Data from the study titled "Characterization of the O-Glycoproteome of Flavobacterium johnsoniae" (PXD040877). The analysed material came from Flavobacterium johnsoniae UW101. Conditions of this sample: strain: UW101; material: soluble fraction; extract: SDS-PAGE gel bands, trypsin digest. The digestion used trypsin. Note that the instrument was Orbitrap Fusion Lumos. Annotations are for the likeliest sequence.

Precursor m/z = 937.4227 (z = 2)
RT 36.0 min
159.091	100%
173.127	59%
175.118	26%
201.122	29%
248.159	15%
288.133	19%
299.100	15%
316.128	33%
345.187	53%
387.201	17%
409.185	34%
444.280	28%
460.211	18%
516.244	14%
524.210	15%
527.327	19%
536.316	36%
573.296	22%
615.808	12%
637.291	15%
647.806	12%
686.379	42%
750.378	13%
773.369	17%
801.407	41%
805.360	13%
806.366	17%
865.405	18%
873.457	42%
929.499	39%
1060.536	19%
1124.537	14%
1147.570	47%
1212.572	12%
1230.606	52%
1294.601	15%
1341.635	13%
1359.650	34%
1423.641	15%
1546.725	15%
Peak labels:
159.091 W immonium
173.127 a2
175.118 y1
201.122 b2
345.187 y3-CH4SO
387.201 b3
409.185 y3
460.211 y4-CH4SO
516.244 b4
524.210 y4
573.296 y5-CH4SO
637.291 y5
686.379 y6-CH4SO
750.378 y6
801.407 y7-CH4SO
865.405 y7
929.499 y8-CH4SO
1060.536 y9-CH4SO
1124.537 y9
1147.570 y10-CH4SO
1294.601 y11-CH4SO
1423.641 y12-CH4SO
Match: TVWEM[Oxidation]SMKDIIDM[Oxidation]SR, probability 95%
Cleavages seen: 10 of 14 | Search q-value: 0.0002 | Protein: Ribonucleoside-diphosphate reductase (Fjoh_0521, A5FMM0) | Position in protein: 683-697 | Measured neutral mass: 1872.831 Da | Order taken from the database: T1-V2, M5-S6, M7-K8, M13-S14